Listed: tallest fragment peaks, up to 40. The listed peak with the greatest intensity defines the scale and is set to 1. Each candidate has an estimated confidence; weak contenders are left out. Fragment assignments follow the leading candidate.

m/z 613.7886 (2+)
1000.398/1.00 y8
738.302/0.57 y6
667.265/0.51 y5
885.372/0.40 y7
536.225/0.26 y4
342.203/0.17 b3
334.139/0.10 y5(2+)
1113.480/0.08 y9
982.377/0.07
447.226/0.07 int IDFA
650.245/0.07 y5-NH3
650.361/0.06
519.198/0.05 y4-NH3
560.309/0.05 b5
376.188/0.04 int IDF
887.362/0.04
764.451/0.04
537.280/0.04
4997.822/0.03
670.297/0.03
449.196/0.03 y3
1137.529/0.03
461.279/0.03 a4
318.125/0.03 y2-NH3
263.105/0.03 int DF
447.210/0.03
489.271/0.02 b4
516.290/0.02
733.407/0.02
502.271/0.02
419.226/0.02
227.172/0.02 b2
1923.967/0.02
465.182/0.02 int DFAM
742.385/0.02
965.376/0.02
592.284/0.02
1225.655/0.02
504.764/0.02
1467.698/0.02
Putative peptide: LIDFAMSNC(cam)R, 99%
Elemental formula: C51H83N15O16S2; Precursor error: +3.5 ppm; Share of listed intensity explained: 86%

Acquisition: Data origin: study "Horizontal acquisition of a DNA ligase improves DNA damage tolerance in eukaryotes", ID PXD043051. Sampled organism(s): Adineta vaga. Sample conditions: material: whole animal soluble protein extract. The proteins were cleaved with trypsin. The measurements were made on timsTOF Pro.